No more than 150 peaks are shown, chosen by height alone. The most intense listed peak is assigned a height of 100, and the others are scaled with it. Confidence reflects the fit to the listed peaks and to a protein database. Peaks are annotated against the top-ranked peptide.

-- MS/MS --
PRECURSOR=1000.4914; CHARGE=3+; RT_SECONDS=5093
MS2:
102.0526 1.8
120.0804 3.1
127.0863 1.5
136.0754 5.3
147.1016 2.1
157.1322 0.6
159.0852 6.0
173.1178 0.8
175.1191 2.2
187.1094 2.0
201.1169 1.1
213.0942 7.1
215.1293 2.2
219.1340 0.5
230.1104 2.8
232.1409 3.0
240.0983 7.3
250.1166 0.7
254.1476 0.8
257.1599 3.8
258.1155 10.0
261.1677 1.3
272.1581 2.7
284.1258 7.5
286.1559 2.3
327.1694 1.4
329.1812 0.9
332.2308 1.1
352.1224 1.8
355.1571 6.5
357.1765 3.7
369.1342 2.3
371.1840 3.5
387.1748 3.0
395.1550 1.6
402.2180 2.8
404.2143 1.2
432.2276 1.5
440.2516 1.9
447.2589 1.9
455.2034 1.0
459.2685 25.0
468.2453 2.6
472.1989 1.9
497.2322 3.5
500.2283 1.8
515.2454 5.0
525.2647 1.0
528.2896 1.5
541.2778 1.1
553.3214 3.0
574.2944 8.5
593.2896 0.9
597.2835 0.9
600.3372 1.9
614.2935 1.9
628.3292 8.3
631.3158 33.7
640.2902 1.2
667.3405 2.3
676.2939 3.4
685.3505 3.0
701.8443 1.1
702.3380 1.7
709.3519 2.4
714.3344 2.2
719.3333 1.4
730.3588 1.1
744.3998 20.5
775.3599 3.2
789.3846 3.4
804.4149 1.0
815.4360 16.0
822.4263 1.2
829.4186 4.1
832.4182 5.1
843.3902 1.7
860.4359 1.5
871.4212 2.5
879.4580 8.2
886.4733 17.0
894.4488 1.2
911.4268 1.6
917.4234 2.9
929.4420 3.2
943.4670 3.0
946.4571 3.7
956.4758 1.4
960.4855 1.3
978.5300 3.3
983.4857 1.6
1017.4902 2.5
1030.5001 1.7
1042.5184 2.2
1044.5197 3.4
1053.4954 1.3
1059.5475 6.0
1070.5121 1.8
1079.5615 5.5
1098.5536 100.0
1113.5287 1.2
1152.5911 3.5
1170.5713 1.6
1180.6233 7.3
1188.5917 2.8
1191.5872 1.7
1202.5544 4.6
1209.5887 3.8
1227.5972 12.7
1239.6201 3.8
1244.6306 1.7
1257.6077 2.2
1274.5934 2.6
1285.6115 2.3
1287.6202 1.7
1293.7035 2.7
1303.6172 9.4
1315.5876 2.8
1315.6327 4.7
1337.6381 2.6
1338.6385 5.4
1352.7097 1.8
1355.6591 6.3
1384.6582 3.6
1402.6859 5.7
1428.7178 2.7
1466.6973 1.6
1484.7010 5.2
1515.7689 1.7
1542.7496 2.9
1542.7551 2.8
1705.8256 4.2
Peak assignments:
y1 +R 175.12
y2 +G 232.14
y3^2+ +L 173.12
y5 +GG 459.27
y6 +N[+0.9840] 574.29
y7 +G 631.32
y8 +L 744.40
y9 +A 815.44
y10 +A 886.47
y12 +PD 1098.55
y13 +E 1227.60
y14 +Q 1355.66
y15 +E 1484.70
b3 +SAI 272.16
b5 +DQ 515.25
b6 +L 628.33
b7 +G 685.35
b8 +F 832.42
b9 +N 946.46
b10 +L 1059.55
b11 +E 1188.59
b12 +D 1303.62
b13 +V 1402.69
b14 +L 1515.77
y11-H2O 983.49
y13-H2O 1209.59
y14-H2O 1337.64
y14-NH3 1338.64
y15-H2O 1466.70
b3-H2O 254.15
b5-H2O 497.23
b7-H2O 667.34
b9-NH3 929.44
b10-NH3 1042.52
b11-H2O 1170.57
b12-H2O 1285.61
a6 600.34
internal PDA 284.13
internal IDQ 357.18
internal LGFN 432.23
internal PDAAL 468.25
internal PDAALG 525.26
F immonium 120.08
Best hit: SAIDQLGFNLEDVLEQEPDAALGN[+0.9840]GGLGR 99%
Precursor error: +0.1 ppm
Explained intensity: 60%
Neutral mass: 2998.452 Da
Residues the ladder does not order: S1-I3, D4-Q5, P18-D19

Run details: The peptides come from proteins digested with trypsin.